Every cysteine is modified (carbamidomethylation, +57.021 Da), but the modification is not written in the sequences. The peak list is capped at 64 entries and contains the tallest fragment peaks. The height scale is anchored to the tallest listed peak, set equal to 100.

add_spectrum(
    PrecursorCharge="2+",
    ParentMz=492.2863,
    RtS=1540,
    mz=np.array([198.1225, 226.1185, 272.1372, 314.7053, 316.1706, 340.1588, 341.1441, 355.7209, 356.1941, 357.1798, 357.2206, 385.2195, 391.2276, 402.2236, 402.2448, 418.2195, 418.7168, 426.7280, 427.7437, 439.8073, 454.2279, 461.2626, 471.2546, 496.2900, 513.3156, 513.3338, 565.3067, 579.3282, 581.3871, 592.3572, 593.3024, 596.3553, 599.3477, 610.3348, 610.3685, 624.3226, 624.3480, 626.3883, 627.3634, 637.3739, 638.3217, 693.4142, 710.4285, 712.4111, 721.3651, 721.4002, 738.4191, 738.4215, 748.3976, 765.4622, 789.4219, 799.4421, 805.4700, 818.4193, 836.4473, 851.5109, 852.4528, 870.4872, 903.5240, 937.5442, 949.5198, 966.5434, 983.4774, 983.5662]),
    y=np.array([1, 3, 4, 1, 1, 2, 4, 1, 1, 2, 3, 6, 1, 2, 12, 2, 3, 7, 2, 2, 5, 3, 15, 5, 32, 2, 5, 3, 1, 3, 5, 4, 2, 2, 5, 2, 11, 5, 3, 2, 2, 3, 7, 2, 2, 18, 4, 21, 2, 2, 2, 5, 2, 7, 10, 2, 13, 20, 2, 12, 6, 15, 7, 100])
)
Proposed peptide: RDLKPQNL
Reliability: uncertain, 50%
Lower-ranked matches: RDIKPQNL [uncertain, 50%]
The sequence fits with Ile and with Leu.
What each peak is for the leading candidate: b2 at 272.1372, PQN internal at 340.1588, y3-H2O at 356.1941, y3-NH3 at 357.1798, a3 at 357.2206, b3 at 385.2195, b7-NH3(2+) at 418.2195, y4-NH3 at 454.2279, y4 at 471.2546, b4-NH3 at 496.2900, b4 at 513.3156, b5-H2O at 592.3572, y5 at 599.3477, b5 at 610.3685, a6 at 710.4285, b6-NH3 at 721.4002, b6 at 738.4215, b7 at 852.4528, precursor at 983.5662

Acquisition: Sample: Arabidopsis thaliana. Digest: chymotrypsin.